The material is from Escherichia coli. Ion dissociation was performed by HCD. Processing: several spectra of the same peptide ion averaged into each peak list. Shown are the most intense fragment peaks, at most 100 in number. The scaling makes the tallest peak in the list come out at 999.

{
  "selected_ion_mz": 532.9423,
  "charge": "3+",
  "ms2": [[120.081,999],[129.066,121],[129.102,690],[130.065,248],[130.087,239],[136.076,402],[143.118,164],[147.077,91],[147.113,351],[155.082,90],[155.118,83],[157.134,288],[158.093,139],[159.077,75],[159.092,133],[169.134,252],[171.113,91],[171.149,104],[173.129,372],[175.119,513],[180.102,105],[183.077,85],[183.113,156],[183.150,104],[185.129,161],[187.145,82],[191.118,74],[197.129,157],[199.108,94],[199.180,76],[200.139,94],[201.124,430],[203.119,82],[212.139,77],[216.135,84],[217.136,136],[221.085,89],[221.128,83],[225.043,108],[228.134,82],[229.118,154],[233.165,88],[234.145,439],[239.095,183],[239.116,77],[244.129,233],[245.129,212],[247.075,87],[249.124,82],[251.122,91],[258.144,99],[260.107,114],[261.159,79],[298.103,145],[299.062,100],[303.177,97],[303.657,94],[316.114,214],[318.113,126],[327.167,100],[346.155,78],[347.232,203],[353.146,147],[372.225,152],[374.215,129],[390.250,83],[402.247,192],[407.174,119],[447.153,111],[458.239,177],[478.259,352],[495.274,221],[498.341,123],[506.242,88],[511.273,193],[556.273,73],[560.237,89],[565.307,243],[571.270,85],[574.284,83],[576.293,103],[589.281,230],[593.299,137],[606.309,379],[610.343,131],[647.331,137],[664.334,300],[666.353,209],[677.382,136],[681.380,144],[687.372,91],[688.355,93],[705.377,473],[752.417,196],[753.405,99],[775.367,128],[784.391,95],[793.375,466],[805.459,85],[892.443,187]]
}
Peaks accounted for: 147.113 = y1 | 234.145 = y2 | 347.232 = y3 | 593.299 = y5 | 664.334 = y6 | 793.375 = y7 | 892.443 = y8 | 200.139 = b2 | 606.309 = b5 | 303.657 = b5^2 | 705.377 = b6 | 129.102 = y1-H2O | 130.087 = y1-NH3 | 216.135 = y2-H2O | 775.367 = y7-H2O | 183.113 = b2-NH3 | 589.281 = b5-NH3 | 687.372 = b6-H2O | 688.355 = b6-NH3 | 458.239 = b8-H2O^2 | 677.382 = a6 | 298.103 = int EAD-H2O | 316.114 = int EAD | 318.113 = int ADM | 407.174 = int FMQ | 447.153 = int EADM | 506.242 = int FMQV | 120.081 = imm F
What it could be: {"KAFMQVVEADMLSK": "99%"}
Molecular formula: C70H117N17O21S2 | Theoretical neutral mass: 1595.8051 Da | Intensity explained: 40% | Backbone bonds with an ion: 9 of 13